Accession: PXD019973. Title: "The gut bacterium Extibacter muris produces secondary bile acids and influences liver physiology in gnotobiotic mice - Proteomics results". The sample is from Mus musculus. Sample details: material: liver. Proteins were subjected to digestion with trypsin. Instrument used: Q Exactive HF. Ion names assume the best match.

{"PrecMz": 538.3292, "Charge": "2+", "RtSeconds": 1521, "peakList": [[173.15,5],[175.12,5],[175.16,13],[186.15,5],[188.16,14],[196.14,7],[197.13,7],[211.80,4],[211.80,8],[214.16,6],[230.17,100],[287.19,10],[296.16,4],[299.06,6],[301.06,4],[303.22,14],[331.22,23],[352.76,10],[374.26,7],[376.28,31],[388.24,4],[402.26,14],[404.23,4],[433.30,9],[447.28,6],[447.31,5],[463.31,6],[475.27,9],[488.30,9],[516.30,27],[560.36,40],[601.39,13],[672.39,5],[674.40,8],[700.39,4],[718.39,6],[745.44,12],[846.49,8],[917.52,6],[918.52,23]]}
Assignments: 230.17 whole tag; 303.22 a(1); 331.22 b(1); 376.28 y(1); 388.24 b(2); 447.28 a(3); 447.31 y(2); 475.27 b(3); 601.39 y(4); 672.39 a(6); 700.39 b(6); 745.44 y(6)
Ranking:
1) [+229.1629]-TGSPGAK[+229.1629] - very high
Backbone bonds with an ion: 5 of 6; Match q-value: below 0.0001; Measured neutral mass: 1074.644 Da; Residues the ladder does not order: P4-G5